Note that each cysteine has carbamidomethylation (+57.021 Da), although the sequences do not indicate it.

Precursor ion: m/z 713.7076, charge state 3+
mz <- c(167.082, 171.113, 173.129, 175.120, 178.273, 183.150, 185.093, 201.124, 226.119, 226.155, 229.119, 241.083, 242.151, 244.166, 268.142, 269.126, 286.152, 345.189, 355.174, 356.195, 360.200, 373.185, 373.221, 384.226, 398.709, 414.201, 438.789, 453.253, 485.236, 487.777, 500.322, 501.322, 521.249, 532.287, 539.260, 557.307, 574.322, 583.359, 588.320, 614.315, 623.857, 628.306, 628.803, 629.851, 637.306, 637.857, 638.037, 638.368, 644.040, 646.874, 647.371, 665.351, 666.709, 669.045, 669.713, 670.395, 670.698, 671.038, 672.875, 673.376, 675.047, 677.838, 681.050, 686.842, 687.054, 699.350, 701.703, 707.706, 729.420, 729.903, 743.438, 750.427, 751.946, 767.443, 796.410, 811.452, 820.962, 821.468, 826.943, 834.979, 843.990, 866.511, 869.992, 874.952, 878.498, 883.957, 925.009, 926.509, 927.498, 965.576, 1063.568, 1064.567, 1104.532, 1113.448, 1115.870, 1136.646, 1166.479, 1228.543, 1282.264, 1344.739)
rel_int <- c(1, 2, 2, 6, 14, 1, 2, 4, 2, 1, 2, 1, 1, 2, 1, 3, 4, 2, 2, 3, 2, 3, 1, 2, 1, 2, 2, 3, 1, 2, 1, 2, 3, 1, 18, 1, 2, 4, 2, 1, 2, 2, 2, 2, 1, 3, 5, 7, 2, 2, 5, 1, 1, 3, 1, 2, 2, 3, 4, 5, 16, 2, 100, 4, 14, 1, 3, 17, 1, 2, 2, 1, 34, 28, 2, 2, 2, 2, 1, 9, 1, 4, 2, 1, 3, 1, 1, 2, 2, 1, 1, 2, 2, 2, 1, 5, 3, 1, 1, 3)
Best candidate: ERSPS(ph)PLRGNVVPSPLPTR
ID confidence: 0.65
Alternatives: ERS(ph)PSPLRGNVVPSPLPTR (confidence 0.30)
The doubt is over which residue is modified.
Observed mass: 2138.101 Da
Labelled peaks (first sequence): precursor-H3PO4(3+) at 681.050, y14(2+) at 751.946, y7 at 767.443, b5-H3PO4 at 539.260, precursor-H2O(3+) at 707.706, y12-NH3(2+) at 638.368, y1 at 175.120, y11 at 1136.646, y8 at 866.511, b12(2+) at 686.842, b2 at 286.152, y5 at 583.359, b2-NH3 at 269.126, b3 at 373.185, y17-H3PO4(2+) at 878.498, y3-NH3 at 356.195, b8-H3PO4(2+) at 453.253, y18(3+) isotope at 671.038, b12-H3PO4(2+) at 637.857, y17(2+) at 927.498, y7(2+) at 384.226, b12-H2O(2+) at 677.838, y14-NH3(2+) at 743.438, b11-H2O(2+) isotope at 628.803, int(SP) at 185.093, a3 at 345.189, y12(2+) at 646.874, y18(3+) at 670.698, b3-H2O at 355.174, b14-H3PO4(2+) at 729.903, b11-H3PO4(2+) at 588.320, b11-H2O(2+) at 628.306, y6 at 670.395, b11(2+) at 637.306, y9 at 965.576, b16(2+) at 883.957, y3 at 373.221, b16-H2O(2+) at 874.952, int(SP-H2O) at 167.082, b2-H2O at 268.142

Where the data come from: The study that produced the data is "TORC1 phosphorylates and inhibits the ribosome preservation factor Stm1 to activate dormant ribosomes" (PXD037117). Species in the dataset: Saccharomyces cerevisiae and Homo sapiens. Experimental condition: extract: phosphopeptides (Fe(III)-IMAC enrichment). Data acquired on Orbitrap Fusion Lumos.